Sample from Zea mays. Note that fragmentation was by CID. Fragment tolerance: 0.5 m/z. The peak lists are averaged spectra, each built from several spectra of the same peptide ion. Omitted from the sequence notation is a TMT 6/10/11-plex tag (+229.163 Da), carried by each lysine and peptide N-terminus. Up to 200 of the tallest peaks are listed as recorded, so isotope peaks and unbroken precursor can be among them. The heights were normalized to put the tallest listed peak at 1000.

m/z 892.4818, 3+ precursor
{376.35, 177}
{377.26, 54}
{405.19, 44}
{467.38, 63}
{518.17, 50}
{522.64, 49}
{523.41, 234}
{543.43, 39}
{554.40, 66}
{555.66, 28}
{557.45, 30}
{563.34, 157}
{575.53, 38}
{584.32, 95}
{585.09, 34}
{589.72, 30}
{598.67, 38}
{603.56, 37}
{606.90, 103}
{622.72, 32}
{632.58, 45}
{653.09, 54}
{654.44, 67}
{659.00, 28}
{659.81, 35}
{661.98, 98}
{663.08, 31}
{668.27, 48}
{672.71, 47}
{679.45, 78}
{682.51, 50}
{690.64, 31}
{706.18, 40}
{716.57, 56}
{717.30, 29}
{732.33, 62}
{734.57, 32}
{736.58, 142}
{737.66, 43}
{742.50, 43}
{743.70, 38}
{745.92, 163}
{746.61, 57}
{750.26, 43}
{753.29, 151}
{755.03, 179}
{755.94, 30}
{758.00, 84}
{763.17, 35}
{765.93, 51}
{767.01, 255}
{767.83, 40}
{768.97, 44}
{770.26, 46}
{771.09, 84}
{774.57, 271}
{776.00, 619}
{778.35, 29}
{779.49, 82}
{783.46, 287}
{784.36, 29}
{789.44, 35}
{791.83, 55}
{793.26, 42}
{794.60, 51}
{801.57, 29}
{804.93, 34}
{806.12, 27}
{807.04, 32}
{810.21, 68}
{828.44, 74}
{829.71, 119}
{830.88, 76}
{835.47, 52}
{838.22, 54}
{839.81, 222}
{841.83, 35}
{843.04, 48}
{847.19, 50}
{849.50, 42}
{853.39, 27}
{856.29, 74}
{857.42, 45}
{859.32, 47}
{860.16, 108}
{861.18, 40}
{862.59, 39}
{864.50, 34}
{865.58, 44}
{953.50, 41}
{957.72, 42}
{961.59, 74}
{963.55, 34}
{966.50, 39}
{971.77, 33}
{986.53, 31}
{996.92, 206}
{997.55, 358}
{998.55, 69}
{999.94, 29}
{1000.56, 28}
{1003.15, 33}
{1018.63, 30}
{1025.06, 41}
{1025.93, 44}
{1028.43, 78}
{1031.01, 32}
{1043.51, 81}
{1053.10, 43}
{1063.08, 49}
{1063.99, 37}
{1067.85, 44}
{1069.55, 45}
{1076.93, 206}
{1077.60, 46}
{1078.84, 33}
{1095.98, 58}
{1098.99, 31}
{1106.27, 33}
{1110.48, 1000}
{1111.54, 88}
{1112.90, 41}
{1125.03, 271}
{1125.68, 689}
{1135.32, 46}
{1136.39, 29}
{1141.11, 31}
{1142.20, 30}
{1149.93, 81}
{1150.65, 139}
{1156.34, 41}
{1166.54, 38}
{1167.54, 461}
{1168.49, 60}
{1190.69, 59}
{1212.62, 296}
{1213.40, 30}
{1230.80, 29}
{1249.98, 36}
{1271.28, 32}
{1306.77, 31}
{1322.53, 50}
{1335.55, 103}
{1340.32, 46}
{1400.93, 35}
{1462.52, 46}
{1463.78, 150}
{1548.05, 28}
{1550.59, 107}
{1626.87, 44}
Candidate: YFNVMILGPAQSPYEGGVFK
Probability correct: 99%
Elemental formula: C121[13C]8H193N25[15N]2O32S | Monoisotopic mass: 2674.4235 Da | Stretches of unproven order: Y1-N3, M5-I6, P9-A10, P13-Y14, G17-V18
Peak annotations: 376.35 y1, 377.26 y1 M+1, 523.41 y2, 563.34 y8²⁺, 584.32 b8²⁺, 606.90 y9²⁺, 654.44 b3, 661.98 y10-H2O²⁺, 679.45 y4, 736.58 y5, 737.66 y5 M+1, 745.92 y12-H2O²⁺, 753.29 b4, 755.03 y12²⁺, 767.01 b12-H2O²⁺, 774.57 y13-H2O²⁺, 776.00 b12²⁺, 783.46 y13²⁺, 839.81 y14²⁺, 865.58 y6, 997.55 b6, 998.55 b6 M+1, 1076.93 b18²⁺, 1110.48 b7, 1111.54 b7 M+1, 1125.68 y8, 1150.65 b19²⁺ or b8-NH3, 1167.54 b8, 1168.49 b8 M+1, 1212.62 y9, 1335.55 b10, 1463.78 b11, 1550.59 b12